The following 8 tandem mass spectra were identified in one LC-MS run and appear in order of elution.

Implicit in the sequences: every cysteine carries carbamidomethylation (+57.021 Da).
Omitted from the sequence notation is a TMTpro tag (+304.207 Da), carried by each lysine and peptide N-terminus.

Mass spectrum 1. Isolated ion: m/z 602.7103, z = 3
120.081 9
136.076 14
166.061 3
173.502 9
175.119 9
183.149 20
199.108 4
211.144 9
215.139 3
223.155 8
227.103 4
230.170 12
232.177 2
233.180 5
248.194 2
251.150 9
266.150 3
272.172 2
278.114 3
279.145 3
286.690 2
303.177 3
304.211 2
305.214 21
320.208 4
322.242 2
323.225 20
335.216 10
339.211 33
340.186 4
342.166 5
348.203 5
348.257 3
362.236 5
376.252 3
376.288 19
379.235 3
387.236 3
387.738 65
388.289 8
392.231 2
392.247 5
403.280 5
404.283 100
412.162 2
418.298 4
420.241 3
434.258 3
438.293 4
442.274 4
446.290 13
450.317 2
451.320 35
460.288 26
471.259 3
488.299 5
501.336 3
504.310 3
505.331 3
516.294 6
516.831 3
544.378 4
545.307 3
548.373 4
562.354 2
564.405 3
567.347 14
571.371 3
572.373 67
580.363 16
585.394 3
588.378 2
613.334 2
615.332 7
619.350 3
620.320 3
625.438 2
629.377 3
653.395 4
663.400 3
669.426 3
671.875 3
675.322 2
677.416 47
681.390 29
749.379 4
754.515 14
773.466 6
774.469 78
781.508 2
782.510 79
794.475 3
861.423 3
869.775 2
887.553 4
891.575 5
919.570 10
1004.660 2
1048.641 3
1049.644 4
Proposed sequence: VPAPLHLPPEK [99%]
Modifications: only the fixed ones
Share of listed intensity explained: 69%
Cleavages seen: 10 of 10
Explained peaks: b1 (404.283), b5 (782.510), y4 (774.469), b3 (572.373), y4++ (387.738), y3 (677.416), y1 (451.320), y3++ (339.211), b6++ (460.288), whole tag (305.214), internal-PL-CO (183.149), a1 (376.288), y2 (580.363), a5 (754.515), b6 (919.570), internal-LH (251.150), internal-PL (211.144), internal-LH-CO (223.155), internal-PAPLH (516.294), a6 (891.575), internal-PLH (348.203), internal-PE-CO (199.108), y9++ (653.395), a3 (544.378), internal-PE (227.103), y5 (887.553), b2 (501.336), internal-PAPL (379.235), b4 (669.426), internal-PAP (266.150), internal-PAPLHL (629.377), b7++ (516.831), y2-H2O (562.354)

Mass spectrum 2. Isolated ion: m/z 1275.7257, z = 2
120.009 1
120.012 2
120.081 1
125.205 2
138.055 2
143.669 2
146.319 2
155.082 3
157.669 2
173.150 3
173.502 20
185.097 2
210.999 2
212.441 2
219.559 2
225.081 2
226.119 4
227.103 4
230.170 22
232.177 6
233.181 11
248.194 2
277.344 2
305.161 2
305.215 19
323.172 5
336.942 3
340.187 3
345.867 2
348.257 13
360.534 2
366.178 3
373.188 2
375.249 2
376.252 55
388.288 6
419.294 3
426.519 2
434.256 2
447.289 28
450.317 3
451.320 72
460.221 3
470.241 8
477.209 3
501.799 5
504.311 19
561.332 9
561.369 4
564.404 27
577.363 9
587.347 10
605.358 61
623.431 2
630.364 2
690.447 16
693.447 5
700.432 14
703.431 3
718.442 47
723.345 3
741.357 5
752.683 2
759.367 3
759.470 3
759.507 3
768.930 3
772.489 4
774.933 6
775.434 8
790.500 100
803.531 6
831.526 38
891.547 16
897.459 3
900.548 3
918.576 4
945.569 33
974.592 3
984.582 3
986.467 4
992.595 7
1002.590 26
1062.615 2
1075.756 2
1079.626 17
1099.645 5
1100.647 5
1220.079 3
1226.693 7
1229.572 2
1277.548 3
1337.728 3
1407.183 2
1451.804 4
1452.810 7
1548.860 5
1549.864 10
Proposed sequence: AAGTLLNGPPQFSTTPEIK [99%]
Modifications: only the fixed ones
Share of listed intensity explained: 78%
Cleavages seen: 17 of 18
Explained peaks: y4 (790.500), y1 (451.320), b4 (605.358), b1 (376.252), b5 (718.442), b6 (831.526), b7 (945.569), b2 (447.289), y2 (564.404), b8 (1002.590), whole tag (305.215), b3 (504.311), y7 (1079.626), y5 (891.547), a5 (690.447), b5-H2O (700.432), a1 (348.257), b4-H2O (587.347), a4 (577.363), internal-PPQF (470.241), y11++ 13C (775.434), y8 (1226.693), y6 (992.595), y10 13C (1452.810), y11++ (774.933), a6 (803.531), internal-PPQ (323.172), b9 13C (1100.647), b9 (1099.645), y11 (1548.860), y3 (693.447), internal-PE (227.103), y10 (1451.804), y4-H2O (772.489), internal-PQ (226.119), b8-H2O (984.582), internal-PEI (340.187), a2 (419.294), internal-PQFS (460.221), y9-NH3 (1337.728), internal-GP (155.082), y6-H2O (974.592), internal-NGPP (366.178), internal-PQF (373.188), immonium F (120.081)

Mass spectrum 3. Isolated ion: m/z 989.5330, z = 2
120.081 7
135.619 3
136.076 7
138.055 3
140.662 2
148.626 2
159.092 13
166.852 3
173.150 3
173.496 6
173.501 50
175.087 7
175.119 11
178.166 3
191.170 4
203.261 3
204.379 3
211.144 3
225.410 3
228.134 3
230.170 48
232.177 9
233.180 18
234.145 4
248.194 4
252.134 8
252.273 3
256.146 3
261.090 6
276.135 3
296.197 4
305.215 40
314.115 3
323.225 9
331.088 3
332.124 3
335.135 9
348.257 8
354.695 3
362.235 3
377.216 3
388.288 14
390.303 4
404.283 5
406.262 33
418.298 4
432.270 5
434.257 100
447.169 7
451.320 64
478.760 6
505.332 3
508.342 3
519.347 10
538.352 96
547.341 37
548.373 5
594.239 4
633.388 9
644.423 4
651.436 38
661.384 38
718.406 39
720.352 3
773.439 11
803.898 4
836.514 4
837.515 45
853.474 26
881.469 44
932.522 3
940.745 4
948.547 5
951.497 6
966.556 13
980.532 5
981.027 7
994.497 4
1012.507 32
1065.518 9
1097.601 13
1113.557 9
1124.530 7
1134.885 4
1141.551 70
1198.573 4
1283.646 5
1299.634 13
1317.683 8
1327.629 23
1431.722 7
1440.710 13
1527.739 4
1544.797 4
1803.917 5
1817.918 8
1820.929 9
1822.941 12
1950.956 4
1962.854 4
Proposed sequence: ELNGYMEWISK [99%]
Modifications: only the fixed ones
Share of listed intensity explained: 69%
Cleavages seen: 10 of 10
Explained peaks: b1 (434.257), y2 (538.352), b7 (1141.551), y1 (451.320), y4 (837.515), b5 (881.469), whole tag (305.215), b4 (718.406), b3 (661.384), y3 (651.436), b2 (547.341), a1 (406.262), b6 (1012.507), a5 (853.474), b8 (1327.629), immonium W (159.092), b9 (1440.710), y5 (966.556), a8 (1299.634), y6 (1097.601), a2 (519.347), a3 (633.388), internal-NGY (335.135), a7 (1113.557), y8 (1317.683), b7-NH3 (1124.530), immonium Y (136.076), parent-NH3++ (981.027), internal-MEW (447.169), y9 (1431.722), internal-ME (261.090), y5-H2O (948.547), parent-H2O++ (980.532), b10 (1527.739), y10 (1544.797), b6-H2O (994.497), internal-LN (228.134)

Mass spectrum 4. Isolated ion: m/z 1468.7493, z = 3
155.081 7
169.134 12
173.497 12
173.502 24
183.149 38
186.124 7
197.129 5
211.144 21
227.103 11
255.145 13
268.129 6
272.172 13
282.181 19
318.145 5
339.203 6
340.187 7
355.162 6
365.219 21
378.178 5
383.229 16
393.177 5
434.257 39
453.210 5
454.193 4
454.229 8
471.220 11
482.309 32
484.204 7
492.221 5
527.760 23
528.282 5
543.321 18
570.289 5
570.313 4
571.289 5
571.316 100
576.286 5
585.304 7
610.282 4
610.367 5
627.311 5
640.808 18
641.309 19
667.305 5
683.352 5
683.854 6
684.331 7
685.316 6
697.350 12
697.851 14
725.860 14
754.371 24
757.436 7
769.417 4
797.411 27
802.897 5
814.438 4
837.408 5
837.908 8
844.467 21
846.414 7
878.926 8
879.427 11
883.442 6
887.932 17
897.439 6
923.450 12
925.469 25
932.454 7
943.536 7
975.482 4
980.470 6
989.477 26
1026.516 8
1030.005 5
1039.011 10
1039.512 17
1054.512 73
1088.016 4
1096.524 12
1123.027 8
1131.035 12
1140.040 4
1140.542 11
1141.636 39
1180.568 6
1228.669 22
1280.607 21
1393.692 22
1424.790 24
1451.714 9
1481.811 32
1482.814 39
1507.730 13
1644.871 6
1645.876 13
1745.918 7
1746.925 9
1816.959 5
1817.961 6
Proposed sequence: EHPEQEPELGGPSTANVDSVPIATYGPVSPTVSFQPLPR [99%]
Modifications: only the fixed ones
Share of listed intensity explained: 84%
Cleavages seen: 30 of 38
Explained peaks: b2 (571.316), b6 (1054.512), y10 (1141.636), b1 (434.257), y14 13C (1482.814), internal-PI-CO (183.149), y4 (482.309), y14 (1481.811), b4 (797.411), b16++ (989.477), b5 (925.469), y13 (1424.790), b11++ (754.371), b6++ (527.760), y11 (1228.669), b9 (1393.692), y7 (844.467), internal-PI (211.144), b8 (1280.607), internal-PIA (282.181), b8++ 13C (641.309), a2 (543.321), b8++ (640.808), b17++ 13C (1039.512), b14-H2O++ (887.932), internal-PIAT (383.229), b9++ 13C (697.851), b10++ (725.860), y2-NH3 (255.145), y2 (272.172), b11 (1507.730), b19-H2O++ (1131.035), b15-H2O++ (923.450), internal-VP-CO (169.134), b18++ (1096.524), b9++ (697.350), internal-PSTAN (471.220), b19++ 13C (1140.542), internal-PE (227.103), b17++ (1039.011), y16 13C (1746.925), b5-H2O++ (454.229), a6 (1026.516), b13-NH3++ (837.908), internal-PEQE (484.204), y6 (757.436), internal-GP (155.081), internal-PEL (340.187), b13++ (846.414), y8 (943.536), y16 (1745.918), b15++ (932.454), b16-H2O++ (980.470), y15 (1644.871), y17 13C (1817.961), b20-H2O++ (1180.568), internal-PEQ (355.162), internal-QPL (339.203), b13-H2O++ (837.408), internal-ATYG (393.177), b17-H2O++ (1030.005), internal-YGP (318.145), internal-HPEQ (492.221), internal-VP (197.129), y5 (610.367), b12++ (802.897), b7++ (576.286), y17 (1816.959), internal-PSTANV (570.289), b18-NH3++ (1088.016), a4 (769.417), b19++ (1140.040)

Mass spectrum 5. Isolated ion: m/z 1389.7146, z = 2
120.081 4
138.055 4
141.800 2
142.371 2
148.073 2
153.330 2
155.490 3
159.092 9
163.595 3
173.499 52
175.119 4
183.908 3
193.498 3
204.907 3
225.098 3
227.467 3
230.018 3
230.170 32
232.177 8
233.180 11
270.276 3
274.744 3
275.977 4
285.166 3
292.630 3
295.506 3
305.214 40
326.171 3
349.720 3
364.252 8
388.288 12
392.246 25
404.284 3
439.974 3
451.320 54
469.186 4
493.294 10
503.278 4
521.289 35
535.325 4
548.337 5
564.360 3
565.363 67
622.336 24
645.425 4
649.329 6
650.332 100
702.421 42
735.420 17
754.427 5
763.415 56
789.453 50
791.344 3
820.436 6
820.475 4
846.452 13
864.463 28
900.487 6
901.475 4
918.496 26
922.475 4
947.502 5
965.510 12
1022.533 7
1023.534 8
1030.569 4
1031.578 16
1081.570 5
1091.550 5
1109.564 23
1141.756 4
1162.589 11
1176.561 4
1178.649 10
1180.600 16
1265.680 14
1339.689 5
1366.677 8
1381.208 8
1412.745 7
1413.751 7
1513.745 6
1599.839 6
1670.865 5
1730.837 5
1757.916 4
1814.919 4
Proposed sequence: SEEITTGSAWFSFLESHNK [99%]
Modifications: only the fixed ones
Share of listed intensity explained: 75%
Cleavages seen: 18 of 18
Explained peaks: b3 (650.332), y2 (565.363), b4 (763.415), y1 (451.320), y4 (789.453), y3 (702.421), whole tag (305.214), b2 (521.289), b5 (864.463), y5 (918.496), b1 (392.246), a3 (622.336), b8 (1109.564), a4 (735.420), b9 (1180.600), y6 (1031.578), y8 (1265.680), b5-H2O (846.452), b6 (965.510), b9-H2O (1162.589), a2 (493.294), y7 (1178.649), immonium W (159.092), b10 (1366.677), parent-NH3++ (1381.208), a1 (364.252), b7 13C (1023.534), y9 13C (1413.751), y9 (1412.745), b7 (1022.533), b11 (1513.745), y5-H2O (900.487), b8-H2O (1091.550), y2-NH3 (548.337), b6-H2O (947.502), a8 (1081.570), b2-H2O (503.278), immonium F (120.081), y5-NH3 (901.475), internal-SH (225.098)

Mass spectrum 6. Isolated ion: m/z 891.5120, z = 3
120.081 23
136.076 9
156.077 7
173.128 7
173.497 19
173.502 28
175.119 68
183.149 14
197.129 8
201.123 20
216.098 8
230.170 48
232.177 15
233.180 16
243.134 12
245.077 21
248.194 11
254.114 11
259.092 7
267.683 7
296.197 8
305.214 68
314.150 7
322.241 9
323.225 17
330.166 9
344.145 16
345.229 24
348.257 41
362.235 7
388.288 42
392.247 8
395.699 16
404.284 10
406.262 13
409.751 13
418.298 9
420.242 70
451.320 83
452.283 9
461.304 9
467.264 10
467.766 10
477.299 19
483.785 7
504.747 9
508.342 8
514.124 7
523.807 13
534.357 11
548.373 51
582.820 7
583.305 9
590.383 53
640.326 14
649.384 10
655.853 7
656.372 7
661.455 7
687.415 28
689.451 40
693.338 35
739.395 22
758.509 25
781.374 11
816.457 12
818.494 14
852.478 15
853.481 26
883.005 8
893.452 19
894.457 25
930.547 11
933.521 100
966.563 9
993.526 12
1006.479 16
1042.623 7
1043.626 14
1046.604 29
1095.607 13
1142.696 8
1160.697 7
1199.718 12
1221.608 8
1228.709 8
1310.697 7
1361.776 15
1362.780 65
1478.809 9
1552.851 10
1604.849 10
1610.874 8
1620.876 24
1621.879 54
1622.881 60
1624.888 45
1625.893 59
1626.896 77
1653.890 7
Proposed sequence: MEDTLVNNVPLPSSLPLPK [90%]
Modifications: only the fixed ones
Share of listed intensity explained: 14%
Cleavages seen: 8 of 18
Explained peaks: y1 (451.320), whole tag (305.214), y2 (548.373), b5 (894.457), y4 (758.509), b6 (993.526), b4 (781.374), b8 (1221.608), y3 (661.455)
Likely also present: DYGVLLESAGIALR, 2+, precursor 891.01. Ions: y1 (175.119), b2 (583.305), b3 (640.326), y7 (687.415), b4 (739.395), y8 (816.457), b5 (852.478), y10 (1042.623), y13 (1361.776)

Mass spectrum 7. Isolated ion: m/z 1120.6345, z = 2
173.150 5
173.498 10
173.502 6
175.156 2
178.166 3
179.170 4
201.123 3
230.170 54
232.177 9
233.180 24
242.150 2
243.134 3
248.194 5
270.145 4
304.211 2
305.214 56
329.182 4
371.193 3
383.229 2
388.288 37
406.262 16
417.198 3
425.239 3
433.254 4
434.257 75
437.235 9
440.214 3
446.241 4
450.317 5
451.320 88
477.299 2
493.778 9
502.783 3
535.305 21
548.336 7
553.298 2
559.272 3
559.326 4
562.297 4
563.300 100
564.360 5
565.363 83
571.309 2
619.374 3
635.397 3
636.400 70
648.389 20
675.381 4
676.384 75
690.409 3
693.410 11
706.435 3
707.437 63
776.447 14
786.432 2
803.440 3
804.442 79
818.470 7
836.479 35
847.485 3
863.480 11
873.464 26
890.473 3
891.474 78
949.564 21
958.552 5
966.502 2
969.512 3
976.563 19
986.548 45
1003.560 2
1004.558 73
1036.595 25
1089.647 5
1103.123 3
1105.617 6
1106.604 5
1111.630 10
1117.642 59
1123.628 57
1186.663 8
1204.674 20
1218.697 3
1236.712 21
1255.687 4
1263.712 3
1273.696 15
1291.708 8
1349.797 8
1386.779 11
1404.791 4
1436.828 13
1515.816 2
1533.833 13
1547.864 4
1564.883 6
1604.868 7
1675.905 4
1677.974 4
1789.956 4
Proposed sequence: EELQSLISSLEAANK [99%]
Modifications: only the fixed ones
Share of listed intensity explained: 84%
Cleavages seen: 14 of 14
Explained peaks: b2 (563.300), y1 (451.320), y2 (565.363), b4 (804.442), b5 (891.474), b1 (434.257), b3 (676.384), b6 (1004.558), y3 (636.400), y4 (707.437), b7 (1117.642), y8 (1123.628), whole tag (305.214), b6-H2O (986.548), y5 (836.479), b5-H2O (873.464), y7 (1036.595), y9 (1236.712), a2 (535.305), y6 (949.564), a3 (648.389), b8 (1204.674), a6 (976.563), a1 (406.262), b9-H2O (1273.696), a4 (776.447), y11 (1436.828), b11 (1533.833), b10-H2O (1386.779), a5 (863.480), parent-H2O++ (1111.630), y10 (1349.797), b9 (1291.708), b8-H2O (1186.663), y2-NH3 (548.336), b12 (1604.868), y5-H2O (818.470), y12 (1564.883), y8-H2O (1105.617), y8-NH3 (1106.604), a7 (1089.647), internal-LQS (329.182), y12-NH3 (1547.864), b14 (1789.956), b10 (1404.791), b13 (1675.905), y13 (1677.974), y4-NH3 (690.409), internal-ELQ (371.193), internal-SL (201.123), y3-NH3 (619.374), internal-EL (243.134), internal-SSLE (417.198), y9-H2O (1218.697), a9 (1263.712), b11-H2O (1515.816), internal-LQ (242.150), b4-H2O (786.432)

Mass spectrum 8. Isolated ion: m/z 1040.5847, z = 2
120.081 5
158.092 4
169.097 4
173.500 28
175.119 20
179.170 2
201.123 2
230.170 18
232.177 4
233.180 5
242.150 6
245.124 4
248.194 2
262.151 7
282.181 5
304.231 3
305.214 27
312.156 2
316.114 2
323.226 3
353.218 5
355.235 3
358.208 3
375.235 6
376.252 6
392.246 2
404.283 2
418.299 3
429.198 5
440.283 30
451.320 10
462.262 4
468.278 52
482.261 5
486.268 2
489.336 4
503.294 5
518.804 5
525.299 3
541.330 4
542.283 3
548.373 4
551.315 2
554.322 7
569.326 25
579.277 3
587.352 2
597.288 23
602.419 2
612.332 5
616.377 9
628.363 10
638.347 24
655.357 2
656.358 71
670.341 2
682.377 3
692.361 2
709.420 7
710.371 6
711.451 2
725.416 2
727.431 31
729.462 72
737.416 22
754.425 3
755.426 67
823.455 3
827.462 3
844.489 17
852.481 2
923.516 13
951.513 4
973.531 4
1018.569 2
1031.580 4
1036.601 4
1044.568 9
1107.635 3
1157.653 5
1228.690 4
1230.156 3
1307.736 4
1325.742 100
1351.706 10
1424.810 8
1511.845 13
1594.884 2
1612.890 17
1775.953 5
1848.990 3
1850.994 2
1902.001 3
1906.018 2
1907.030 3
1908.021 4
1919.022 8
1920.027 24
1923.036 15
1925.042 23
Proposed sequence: YTSVPALAEDILQLSR [99%]
Modifications: only the fixed ones
Share of listed intensity explained: 74%
Cleavages seen: 15 of 15
Explained peaks: y12 (1325.742), y6 (729.462), b3 (656.358), b4 (755.426), b1 (468.278), a4 (727.431), a1 (440.283), whole tag (305.214), b2 (569.326), b3-H2O (638.347), internal-PALAED (597.288), b4-H2O (737.416), y1 (175.119), y7 (844.489), y15 (1612.890), y14 (1511.845), b6 (923.516), b10 (1351.706), a3 (628.363), y9 (1044.568), y5 (616.377), y13 (1424.810), y2 (262.151), internal-LQ (242.150), y3 (375.235), y10 (1157.653), internal-LAED (429.198), internal-PAL (282.181), internal-PALA (353.218), y4 (503.294), internal-PALAE (482.261), a2 (541.330), parent-H2O++ (1031.580), y8 (973.531), b7 (1036.601), y1-NH3 (158.092), y11 (1228.690), y12-H2O (1307.736), internal-PA (169.097), y2-NH3 (245.124), y7-NH3 (827.462), b8 (1107.635), internal-ILQ (355.235), y3-NH3 (358.208), internal-AED (316.114), b2-H2O (551.315), y4-NH3 (486.268), y6-H2O (711.451), b5 (852.481), internal-LS (201.123), y15-H2O (1594.884)

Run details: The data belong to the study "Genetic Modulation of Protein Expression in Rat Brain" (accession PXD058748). The sample is from Rattus norvegicus. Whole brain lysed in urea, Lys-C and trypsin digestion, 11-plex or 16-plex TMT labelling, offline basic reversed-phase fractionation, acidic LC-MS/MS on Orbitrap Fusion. Experimental condition: material: whole brain. Protein digestion was performed with trypsin. Fragment spectra were generated by HCD and measured on Orbitrap Fusion.